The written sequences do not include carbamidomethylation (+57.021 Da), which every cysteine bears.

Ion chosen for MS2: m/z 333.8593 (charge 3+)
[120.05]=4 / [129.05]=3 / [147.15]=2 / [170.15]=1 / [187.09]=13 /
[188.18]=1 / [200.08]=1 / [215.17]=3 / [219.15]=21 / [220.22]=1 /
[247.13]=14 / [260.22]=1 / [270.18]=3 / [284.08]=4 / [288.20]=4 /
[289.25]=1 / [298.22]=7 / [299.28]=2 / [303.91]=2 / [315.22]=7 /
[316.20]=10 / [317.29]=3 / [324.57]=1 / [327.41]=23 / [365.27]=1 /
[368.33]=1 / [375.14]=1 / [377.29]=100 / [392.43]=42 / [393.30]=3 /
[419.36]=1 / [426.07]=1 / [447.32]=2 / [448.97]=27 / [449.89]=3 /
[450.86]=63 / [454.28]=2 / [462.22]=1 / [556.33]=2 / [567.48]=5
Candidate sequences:
1. VFGELGHLK [99%]
Modified residues: none
Protein: tRNA-2-methylthio-N(6)-dimethylallyladenosine synthase (miaB, O31778)
Residues: 121-129
Species: Bacillus subtilis
Stretches of unproven order: G3-E4, G6-K9
Peak identities: 120.05 -> Imm-F | 129.05 -> y1-H2O | 219.15 -> a2 | 247.13 -> b2 | 377.29 -> y7(2+) | 450.86 -> y8(2+) | 454.28 -> y4 | 567.48 -> y5

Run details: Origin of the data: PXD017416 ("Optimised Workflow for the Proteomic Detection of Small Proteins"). Source organism: Bacillus subtilis subsp. subtilis str. 168. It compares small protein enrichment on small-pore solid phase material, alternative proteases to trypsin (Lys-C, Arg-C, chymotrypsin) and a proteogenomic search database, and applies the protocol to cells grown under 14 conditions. The digest was prepared with trypsin. Precursors were fragmented using CID. Fragments were measured at unit resolution, so match them within 0.5 m/z.